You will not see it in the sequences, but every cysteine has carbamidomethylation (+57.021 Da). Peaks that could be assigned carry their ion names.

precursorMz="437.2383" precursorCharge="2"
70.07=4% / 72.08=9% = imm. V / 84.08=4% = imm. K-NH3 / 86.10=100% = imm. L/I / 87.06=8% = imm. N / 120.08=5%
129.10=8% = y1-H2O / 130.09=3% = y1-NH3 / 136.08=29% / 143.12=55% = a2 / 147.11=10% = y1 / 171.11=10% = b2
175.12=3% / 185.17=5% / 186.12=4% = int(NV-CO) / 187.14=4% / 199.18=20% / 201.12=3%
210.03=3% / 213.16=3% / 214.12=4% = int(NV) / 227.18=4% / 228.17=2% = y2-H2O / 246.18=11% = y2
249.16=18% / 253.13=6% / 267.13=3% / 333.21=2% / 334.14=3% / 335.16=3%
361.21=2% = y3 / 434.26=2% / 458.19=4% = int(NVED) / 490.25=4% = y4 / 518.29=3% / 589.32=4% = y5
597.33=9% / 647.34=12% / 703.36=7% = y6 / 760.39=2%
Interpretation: GLNVEDVK
Match confidence: 99%
PTMs: none; Molecular formula: C37H64N10O14; Matched intensity: 63%; Backbone bonds with an ion: 6 of 7; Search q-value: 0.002; From protein: Malate dehydrogenase (PLOB_00047533, A0ABN8PVY9); Protein positions: 188-195; Protein's organism: Porites lobata

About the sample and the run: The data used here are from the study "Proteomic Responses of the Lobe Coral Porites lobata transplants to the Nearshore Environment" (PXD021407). Source organism: Porites lobata. Experimental condition: material: coral fragment; extract: host S9 post-mitochondrial protein fraction, tryptic digest. The peptides result from digestion with trypsin. MS/MS on Q Exactive, fragmentation by HCD.